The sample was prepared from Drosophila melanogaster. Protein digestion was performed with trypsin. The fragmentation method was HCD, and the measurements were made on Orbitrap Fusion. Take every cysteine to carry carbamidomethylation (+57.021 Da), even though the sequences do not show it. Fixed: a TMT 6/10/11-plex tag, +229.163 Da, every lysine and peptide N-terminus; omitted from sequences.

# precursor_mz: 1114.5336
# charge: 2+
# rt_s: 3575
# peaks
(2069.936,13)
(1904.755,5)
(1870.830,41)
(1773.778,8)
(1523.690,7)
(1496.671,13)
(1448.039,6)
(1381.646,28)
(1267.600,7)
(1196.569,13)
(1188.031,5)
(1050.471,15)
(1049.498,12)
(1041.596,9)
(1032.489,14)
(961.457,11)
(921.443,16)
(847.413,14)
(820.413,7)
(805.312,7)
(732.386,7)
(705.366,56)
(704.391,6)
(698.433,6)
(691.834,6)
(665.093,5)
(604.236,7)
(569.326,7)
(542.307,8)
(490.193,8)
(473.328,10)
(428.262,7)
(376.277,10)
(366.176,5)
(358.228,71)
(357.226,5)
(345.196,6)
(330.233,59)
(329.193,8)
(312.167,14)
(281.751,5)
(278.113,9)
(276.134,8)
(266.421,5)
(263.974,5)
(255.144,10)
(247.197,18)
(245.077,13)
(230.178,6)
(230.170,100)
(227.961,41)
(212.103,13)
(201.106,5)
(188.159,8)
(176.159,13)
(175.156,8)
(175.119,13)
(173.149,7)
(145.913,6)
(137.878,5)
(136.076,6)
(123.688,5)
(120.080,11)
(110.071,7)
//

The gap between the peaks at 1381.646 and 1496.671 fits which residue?
Difference 115.025, in line with aspartate (D) (residue mass 115.027).

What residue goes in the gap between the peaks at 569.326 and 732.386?
The spacing comes out at 163.060. That corresponds to tyrosine (Y), residue mass 163.063.

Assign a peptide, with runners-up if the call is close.
QPNYDNAFQTDYNVGPR 99%

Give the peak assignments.
120.080 immonium F, 136.076 immonium Y, 175.119 y1, 212.103 PN internal, 230.170 cleaved tag, 255.144 y2-NH3, 276.134 FQ internal, 278.113 NY internal, 312.167 y3-NH3, 329.193 y3, 330.233 a1, 358.228 b1, 428.262 y4, 490.193 PNYD internal, 542.307 y5, 569.326 b3, 604.236 PNYDN internal, 704.391 a4, 705.366 y6, 732.386 b4, 847.413 b5, 921.443 y8, 961.457 b6, 1032.489 b7, 1049.498 y9, 1196.569 y10, 1267.600 y11, 1381.646 y12, 1496.671 y13, 1523.690 b11, 1773.778 y15, 1870.830 y16

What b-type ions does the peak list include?
b1, b3, b4, b5, b6, b7 and b11.

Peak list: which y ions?
y1, y3, y4, y5, y6, y8, y9, y10, y11, y12, y13, y15 and y16.

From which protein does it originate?
RH02620p (Dmel\CG10680, Q9VIQ5), residues 123 to 139 (shared; other genes: 1).

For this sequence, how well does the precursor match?
Error +1.3 ppm vs. calculated m/z 1114.5321.